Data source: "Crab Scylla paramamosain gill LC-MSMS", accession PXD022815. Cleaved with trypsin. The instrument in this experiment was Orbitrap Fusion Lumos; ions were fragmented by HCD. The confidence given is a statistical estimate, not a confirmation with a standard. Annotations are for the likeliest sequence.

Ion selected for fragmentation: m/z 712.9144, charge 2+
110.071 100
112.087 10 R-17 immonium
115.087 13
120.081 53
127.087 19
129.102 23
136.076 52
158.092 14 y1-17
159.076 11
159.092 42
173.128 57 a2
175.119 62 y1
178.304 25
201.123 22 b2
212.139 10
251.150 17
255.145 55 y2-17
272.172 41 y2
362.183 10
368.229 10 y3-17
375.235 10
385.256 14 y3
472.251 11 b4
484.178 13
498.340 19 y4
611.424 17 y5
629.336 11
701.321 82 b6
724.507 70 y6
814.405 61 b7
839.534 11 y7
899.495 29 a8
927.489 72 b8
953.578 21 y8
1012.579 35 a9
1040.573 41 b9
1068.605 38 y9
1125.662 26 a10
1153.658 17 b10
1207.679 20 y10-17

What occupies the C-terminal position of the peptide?
Arginine (R)

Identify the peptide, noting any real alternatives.
SLRDNDLIILPR
ID confidence: confident

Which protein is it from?
Disease resistance R13L4/SHOC-2-like LRR domain-containing protein (O3P69_011113, A0AAW0SU11), residues 164 to 175.

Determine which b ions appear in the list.
b2, b4, b6, b7, b8, b9 and b10.

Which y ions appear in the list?
y1, y2, y3, y4, y5, y6, y7, y8 and y9.

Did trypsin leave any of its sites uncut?
missed=1; after R3.